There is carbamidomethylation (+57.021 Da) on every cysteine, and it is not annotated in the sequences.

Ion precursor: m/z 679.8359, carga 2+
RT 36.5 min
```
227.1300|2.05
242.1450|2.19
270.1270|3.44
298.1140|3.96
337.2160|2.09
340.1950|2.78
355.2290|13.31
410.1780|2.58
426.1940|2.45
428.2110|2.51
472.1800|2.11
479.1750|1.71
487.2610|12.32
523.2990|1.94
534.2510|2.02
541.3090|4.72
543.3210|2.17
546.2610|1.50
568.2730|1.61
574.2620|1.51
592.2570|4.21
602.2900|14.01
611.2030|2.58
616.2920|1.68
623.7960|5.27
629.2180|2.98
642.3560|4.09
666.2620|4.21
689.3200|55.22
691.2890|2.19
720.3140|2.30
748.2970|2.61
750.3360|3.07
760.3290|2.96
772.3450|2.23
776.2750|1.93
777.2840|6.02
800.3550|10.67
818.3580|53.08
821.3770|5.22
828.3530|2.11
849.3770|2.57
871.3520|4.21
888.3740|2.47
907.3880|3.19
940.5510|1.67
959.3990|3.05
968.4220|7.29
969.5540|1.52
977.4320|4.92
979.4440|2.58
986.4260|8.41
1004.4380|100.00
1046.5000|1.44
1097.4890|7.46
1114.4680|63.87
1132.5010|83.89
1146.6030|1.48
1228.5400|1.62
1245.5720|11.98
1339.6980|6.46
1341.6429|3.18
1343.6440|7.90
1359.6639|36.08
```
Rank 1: ILQWESDFLAH (prob. 0.99)
Modified residues: none
Molecular formula: C64H91N15O18
Monoisotopic mass: 1357.6667 Da
Mass error: -6.9 ppm
Share of listed intensity explained: 71%
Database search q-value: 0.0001
From protein: ATP synthase subunit alpha (PDIGIT_LOCUS2153, A0A9W4U388)
Species: Periconia digitata
Observed mass: 1357.657 Da
Residues whose order the peaks leave open: L9-H11
Marked peaks:
mz,ion
340.20,y3
487.26,y4
602.29,y5
689.32,y6
818.36,y7
1004.44,y8
1132.50,y9
1245.57,y10
355.23,b3
541.31,b4
800.36,y7-H2O
986.43,y8-H2O
1114.47,y9-H2O
1228.54,y10-NH3
337.22,b3-H2O
523.30,b4-H2O
479.18,internal ESDF

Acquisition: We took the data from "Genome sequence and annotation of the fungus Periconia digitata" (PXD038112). Organism(s): Periconia digitata. Experimental condition: strain: Y3 (CNCM I-4278); material: mycelium. Protease for the digest: trypsin. Measured on timsTOF Pro.